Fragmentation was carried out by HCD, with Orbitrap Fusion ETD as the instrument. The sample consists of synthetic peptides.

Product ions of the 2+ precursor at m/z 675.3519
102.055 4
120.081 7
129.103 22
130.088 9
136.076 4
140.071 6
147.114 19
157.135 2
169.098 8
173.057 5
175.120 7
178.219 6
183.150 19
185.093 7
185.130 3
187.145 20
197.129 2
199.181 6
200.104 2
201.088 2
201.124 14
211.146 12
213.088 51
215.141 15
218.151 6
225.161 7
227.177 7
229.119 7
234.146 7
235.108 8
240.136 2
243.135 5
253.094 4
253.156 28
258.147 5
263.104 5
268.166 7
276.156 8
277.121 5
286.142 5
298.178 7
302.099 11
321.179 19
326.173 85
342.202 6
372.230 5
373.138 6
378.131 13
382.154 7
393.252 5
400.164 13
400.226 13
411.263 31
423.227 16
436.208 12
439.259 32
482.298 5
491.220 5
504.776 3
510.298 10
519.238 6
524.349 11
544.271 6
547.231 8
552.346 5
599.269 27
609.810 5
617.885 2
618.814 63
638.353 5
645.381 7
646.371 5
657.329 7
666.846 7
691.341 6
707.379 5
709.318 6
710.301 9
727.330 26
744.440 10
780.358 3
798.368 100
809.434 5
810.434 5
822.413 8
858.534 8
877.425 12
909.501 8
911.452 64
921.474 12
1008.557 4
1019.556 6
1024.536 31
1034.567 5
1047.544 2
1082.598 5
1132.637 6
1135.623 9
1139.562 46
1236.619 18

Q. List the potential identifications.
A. LPDLLAQYDSSK (confidence 90%)

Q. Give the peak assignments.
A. 147.114 y1 | 234.146 y2 | 321.179 y3 | 436.208 y4 | 599.269 y5 | 727.330 y6 | 798.368 y7 | 911.452 y8 | 1024.536 y9 | 1139.562 y10 | 1236.619 y11 | 618.814 y11++ | 211.146 b2 | 326.173 b3 | 439.259 b4 | 552.346 b5 | 129.103 y1-H2O | 130.088 y1-NH3 | 709.318 y6-H2O | 710.301 y6-NH3 | 780.358 y7-H2O | 609.810 y11-H2O++ | 183.150 a2 | 298.178 a3 | 411.263 a4 | 524.349 a5 | 666.846 precursor-NH3++ | 157.135 internal LA-CO | 185.093 internal PD-CO | 185.130 internal LA | 199.181 internal LL-CO | 200.104 internal AQ | 201.124 internal DL-CO | 213.088 internal PD | 227.177 internal LL | 229.119 internal DL | 342.202 internal DLL | 510.298 internal PDLLA | 638.353 internal PDLLAQ | 136.076 imm(Y)

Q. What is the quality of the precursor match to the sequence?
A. The calculated value is m/z 675.3510, and the resulting error is +1.3 ppm.